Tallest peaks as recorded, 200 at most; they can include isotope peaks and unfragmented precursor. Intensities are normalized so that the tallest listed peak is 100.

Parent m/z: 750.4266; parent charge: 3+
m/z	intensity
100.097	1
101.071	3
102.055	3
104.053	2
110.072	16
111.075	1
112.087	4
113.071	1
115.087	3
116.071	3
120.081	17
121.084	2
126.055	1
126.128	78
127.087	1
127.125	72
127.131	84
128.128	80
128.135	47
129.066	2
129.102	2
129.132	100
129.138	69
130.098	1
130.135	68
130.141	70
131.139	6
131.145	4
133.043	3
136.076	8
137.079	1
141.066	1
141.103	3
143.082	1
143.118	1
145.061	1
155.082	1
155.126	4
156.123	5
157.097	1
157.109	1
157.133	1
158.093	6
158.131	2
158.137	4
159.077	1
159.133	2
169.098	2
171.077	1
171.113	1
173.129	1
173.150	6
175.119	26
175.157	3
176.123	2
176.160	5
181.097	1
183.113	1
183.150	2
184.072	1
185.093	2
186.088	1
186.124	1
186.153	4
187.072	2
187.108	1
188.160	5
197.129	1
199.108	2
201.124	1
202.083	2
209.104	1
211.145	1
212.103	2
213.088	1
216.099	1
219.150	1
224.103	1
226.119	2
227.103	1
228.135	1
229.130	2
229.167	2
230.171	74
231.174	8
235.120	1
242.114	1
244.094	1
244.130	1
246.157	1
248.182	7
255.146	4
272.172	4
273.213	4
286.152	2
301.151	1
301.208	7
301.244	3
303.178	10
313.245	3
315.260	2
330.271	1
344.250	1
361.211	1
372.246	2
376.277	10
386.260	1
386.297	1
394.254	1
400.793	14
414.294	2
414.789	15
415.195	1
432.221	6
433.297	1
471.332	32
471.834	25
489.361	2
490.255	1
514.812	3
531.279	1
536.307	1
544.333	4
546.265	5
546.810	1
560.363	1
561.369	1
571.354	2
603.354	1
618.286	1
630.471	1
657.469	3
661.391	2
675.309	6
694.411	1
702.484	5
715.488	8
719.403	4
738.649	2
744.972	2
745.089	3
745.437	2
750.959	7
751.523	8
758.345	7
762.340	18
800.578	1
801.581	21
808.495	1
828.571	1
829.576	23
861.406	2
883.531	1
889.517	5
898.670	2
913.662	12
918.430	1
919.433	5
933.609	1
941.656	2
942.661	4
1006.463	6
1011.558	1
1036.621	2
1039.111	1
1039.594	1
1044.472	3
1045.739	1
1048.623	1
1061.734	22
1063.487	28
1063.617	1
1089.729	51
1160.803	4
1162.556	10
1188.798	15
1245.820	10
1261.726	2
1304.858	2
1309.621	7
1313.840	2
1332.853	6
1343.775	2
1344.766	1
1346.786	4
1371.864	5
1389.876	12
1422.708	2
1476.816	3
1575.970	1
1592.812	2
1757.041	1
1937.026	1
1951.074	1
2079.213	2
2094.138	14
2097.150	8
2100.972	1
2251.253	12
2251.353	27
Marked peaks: 175.119 [y1] | 246.157 [y2] | 303.178 [y3] | 432.221 [y4] | 618.286 [y6] | 675.309 [y7] | 762.340 [y8] | 861.406 [y9] | 918.430 [y10] | 531.279 [y17+++] | 301.208 [b1] | 715.488 [b3] | 828.571 [b4] | 414.789 [b4++] | 941.656 [b5] | 471.332 [b5++] | 157.109 [y1-H2O] | 158.093 [y1-NH3] | 229.130 [y2-NH3] | 286.152 [y3-NH3] | 415.195 [y4-NH3] | 1044.472 [y12-H2O] | 1313.840 [b9-H2O] | 273.213 [a1] | 630.471 [a2] | 800.578 [a4] | 913.662 [a5] | 184.072 [internal GSG-H2O] | 202.083 [internal GSG] | 226.119 [internal VGS-H2O] | 244.094 [internal GGE] | 244.130 [internal VGS] | 301.151 [internal VGSG] | 102.055 [E immonium] | 112.087 [R-NH3 immonium] | 120.081 [F immonium] | 230.171 [cleaved tag] | 126.128 [reporter] | 127.125 [reporter] | 127.131 [reporter] | 128.128 [reporter] | 128.135 [reporter] | 129.132 [reporter] | 129.138 [reporter] | 130.135 [reporter] | 130.141 [reporter] | 131.139 [reporter] | 131.145 [reporter] | 121.084 [F immonium isotope] | 176.123 [y1 isotope] | 231.174 [cleaved tag isotope] | 471.834 [b5++ isotope]
Putative IDs: {"[TMT6plex]-AK[TMT6plex]GILFVGSGVSGGEEGAR": "99%"}
Elemental formula: C93[13C]8H167N25[15N]2O30
Theoretical neutral mass: 2248.2581 Da
Share of listed intensity explained: 63%
Backbone bonds with an ion: 14 of 18
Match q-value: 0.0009
From protein: 6-phosphogluconate dehydrogenase, decarboxylating (PGD, P52209)
Residues: 118-136

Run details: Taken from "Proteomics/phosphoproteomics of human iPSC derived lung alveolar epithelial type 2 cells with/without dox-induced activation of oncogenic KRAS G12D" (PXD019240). The analysed material came from Homo sapiens. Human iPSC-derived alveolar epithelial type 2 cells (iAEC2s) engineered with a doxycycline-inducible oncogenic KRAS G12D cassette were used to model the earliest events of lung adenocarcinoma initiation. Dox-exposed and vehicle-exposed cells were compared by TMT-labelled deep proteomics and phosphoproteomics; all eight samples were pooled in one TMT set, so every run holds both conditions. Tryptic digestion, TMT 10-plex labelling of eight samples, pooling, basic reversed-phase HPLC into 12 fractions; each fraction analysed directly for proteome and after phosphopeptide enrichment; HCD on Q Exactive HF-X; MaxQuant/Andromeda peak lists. Experimental condition: strain: iPSC line with NKX2-1 GFP and SFTPC tdTomato reporters; material: iPSC-derived alveolar epithelial type 2 cells; genotype: doxycycline-inducible KRAS G12D in AAVS1; extract: whole proteome; tmt mix: doxycycline vs vehicle. For digestion, trypsin was used. The instrument in this experiment was Q Exactive HF-X. The software merged each recognised isotope cluster into one peak at charge 1.